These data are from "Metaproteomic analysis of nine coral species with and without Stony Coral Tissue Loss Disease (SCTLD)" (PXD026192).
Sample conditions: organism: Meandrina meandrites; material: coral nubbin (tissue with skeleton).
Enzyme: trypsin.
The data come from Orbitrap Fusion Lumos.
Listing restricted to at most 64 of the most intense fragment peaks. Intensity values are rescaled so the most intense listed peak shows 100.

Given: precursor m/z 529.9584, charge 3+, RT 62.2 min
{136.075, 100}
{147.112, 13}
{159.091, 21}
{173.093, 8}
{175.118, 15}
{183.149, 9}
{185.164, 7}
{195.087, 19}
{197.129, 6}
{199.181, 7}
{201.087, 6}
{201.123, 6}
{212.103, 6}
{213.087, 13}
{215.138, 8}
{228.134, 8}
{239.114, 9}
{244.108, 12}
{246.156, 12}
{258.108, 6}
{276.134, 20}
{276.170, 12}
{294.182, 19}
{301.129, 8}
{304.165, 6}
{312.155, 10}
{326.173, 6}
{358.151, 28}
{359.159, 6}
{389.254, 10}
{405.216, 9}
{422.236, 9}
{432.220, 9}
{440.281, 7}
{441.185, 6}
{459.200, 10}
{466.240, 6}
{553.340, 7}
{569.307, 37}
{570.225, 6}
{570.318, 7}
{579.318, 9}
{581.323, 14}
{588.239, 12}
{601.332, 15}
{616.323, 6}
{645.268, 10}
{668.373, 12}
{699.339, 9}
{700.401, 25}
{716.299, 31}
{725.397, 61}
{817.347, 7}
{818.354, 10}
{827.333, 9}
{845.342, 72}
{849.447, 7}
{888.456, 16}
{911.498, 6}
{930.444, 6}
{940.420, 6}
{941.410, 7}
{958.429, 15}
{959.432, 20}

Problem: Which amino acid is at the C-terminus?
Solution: It is lysine (K).

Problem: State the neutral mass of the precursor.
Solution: 1586.853 Da, calculated as (m/z − 1.00728) × 3.

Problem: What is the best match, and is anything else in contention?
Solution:
#1 FKLPDVYGVFQFK - 0.99

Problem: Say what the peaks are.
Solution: imm. Y at 136.075; y1 at 147.112; b2 at 276.170; y2 at 294.182; int(GVF) at 304.165; int(PDV) at 312.155; int(LPD) at 326.173; b3 at 389.254; y3-NH3 at 405.216; y3 at 422.236; int(GVFQ) at 432.220; y4 at 569.307; b5 at 601.332; y5 at 668.373; b6 at 700.401; y6 at 725.397; y7 at 888.456

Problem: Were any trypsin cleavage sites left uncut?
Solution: 1 left uncut: after K2.

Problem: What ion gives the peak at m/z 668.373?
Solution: m/z: 668.373 | Ion: y5 | Description: the last 5 residues (VFQFK), charge 1+

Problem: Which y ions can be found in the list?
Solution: y1, y2, y3, y4, y5, y6 and y7.